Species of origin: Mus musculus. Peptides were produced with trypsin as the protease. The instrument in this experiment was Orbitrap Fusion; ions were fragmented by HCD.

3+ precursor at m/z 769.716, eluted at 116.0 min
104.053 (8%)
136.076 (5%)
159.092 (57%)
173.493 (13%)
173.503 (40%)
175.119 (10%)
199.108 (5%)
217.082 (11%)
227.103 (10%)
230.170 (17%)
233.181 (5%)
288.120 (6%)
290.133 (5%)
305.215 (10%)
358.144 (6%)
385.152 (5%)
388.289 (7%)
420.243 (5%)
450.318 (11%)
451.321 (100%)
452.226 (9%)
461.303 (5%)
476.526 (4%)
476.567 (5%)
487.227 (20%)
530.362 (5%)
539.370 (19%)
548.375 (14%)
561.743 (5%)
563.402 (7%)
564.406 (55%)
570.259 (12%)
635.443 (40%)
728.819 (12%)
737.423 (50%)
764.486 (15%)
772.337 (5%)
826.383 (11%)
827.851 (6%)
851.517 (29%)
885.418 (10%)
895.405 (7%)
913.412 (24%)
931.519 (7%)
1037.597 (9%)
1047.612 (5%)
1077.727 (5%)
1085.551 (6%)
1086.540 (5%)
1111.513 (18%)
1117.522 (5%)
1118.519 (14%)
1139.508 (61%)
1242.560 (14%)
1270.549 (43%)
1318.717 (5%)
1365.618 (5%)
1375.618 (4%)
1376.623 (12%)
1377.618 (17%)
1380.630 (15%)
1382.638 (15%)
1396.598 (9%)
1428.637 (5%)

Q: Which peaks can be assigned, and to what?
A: {"451.321": "y1", "564.406": "y2", "635.443": "y3", "764.486": "y4", "851.517": "y5", "1037.597": "y6", "487.227": "b4", "826.383": "b8", "913.412": "b9", "1139.508": "b11", "570.259": "b11++", "1270.549": "b12", "728.819": "b13++", "772.337": "b14++", "895.405": "b9-H2O", "561.743": "b11-NH3++", "827.851": "b15-H2O++", "885.418": "a9", "1111.513": "a11", "1242.560": "a12", "199.108": "PE-CO internal", "217.082": "SE internal", "227.103": "PE internal", "288.120": "SEA internal", "358.144": "PEM internal", "104.053": "imm(M)", "159.092": "imm(W)", "305.215": "whole tag"}

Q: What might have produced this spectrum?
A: DNTRPGANSPEMWSEAIK[TMTpro]
Certainty: 0.99

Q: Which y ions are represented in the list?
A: y1, y2, y3, y4, y5 and y6.

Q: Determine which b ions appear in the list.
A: b4, b8, b9, b11, b12, b13 and b14.

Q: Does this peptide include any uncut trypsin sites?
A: It has none.

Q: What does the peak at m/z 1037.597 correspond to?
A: The signal at m/z 1037.597 is annotated y6: the last 6 residues (WSEAIK), charge 1+.